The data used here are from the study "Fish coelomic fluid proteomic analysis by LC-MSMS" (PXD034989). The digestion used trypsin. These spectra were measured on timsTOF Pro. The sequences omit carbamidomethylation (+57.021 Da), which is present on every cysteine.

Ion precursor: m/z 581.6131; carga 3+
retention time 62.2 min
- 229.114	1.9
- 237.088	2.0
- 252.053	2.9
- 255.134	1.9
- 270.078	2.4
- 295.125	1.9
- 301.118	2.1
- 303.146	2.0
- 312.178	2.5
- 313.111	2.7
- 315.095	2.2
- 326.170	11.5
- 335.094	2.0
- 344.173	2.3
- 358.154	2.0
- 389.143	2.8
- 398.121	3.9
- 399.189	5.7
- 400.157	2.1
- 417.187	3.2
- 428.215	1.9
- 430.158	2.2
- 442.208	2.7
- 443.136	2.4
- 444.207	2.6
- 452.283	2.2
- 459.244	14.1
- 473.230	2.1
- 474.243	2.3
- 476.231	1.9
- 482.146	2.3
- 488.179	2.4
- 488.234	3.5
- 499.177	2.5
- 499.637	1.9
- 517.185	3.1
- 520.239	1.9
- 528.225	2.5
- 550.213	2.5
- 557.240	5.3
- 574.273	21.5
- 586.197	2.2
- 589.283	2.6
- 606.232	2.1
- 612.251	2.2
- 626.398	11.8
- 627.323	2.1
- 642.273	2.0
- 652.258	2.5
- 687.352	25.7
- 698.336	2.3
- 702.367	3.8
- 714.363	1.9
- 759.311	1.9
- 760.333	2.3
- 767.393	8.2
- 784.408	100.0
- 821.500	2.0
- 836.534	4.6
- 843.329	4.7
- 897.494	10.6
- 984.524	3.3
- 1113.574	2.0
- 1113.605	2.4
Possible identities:
* GENTDIESIPLDFHR (prob. 0.99)
PTMs: none | Molecular formula: C75H115N21O27 | Monoisotopic mass: 1741.8271 Da | Matched intensity: 64% | Bonds covered: 10 of 14 | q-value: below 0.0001 | Precursor neutral mass: 1741.817 Da | Residues the ladder does not order: G1-N3, T4-D5, H14-R15
Assigned peaks: 301.118 (b3) | 312.178 (y2) | 326.170 (internal-PLD) | 400.157 (internal-DFH) | 444.207 (internal-NTDI) | 459.244 (y3) | 499.177 (b5-H2O) | 517.185 (b5) | 557.240 (y4-NH3) | 574.273 (y4) | 612.251 (b6-H2O) | 687.352 (y5) | 759.311 (b7) | 767.393 (y6-NH3) | 784.408 (y6) | 897.494 (y7) | 984.524 (y8) | 1113.574 (y9)